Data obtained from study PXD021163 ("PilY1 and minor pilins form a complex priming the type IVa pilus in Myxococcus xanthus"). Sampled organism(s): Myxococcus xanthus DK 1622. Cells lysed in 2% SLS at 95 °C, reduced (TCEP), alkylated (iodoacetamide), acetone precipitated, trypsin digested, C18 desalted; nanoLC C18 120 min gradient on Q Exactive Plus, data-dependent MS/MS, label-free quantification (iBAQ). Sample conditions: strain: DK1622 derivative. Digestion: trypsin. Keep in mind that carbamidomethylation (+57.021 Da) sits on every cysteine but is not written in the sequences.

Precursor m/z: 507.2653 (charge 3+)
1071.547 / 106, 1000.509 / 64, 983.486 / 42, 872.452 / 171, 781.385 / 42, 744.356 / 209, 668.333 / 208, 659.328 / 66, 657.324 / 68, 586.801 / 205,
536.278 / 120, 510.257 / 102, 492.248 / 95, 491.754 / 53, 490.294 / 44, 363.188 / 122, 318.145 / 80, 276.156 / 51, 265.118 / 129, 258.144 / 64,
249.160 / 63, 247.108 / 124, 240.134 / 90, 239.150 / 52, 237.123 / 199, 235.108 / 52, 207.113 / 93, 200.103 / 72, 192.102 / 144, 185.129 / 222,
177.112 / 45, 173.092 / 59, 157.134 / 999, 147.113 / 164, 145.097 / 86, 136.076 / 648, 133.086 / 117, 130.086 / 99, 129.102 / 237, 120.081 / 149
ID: ALYTAQKSFFSEK (firm, 99%)
Modifications: none; Theoretical neutral mass: 1518.7718 Da; Error: +1.5 ppm; Intensity explained: 87%; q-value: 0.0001; Residues whose order the peaks leave open: A1-L2
Identified fragments:
157.134 a2
136.076 Y immonium
129.102 y1-H2O
185.129 b2
744.356 y6
668.333 y11++
586.801 y10++
237.123 internal YT-CO
872.452 y7
147.113 y1
120.081 F immonium
265.118 internal YT
247.108 internal YT-H2O
363.188 y3
536.278 y9++
1071.547 y9
510.257 y4
130.086 y1-NH3
492.248 y4-H2O
207.113 internal SF-CO
200.103 internal AQ
657.324 y5
659.328 y11-H2O++
1000.509 y8
258.144 y2-H2O
173.092 y3-H2O++
491.754 y8-H2O++
235.108 internal SF
276.156 y2
983.486 y8-NH3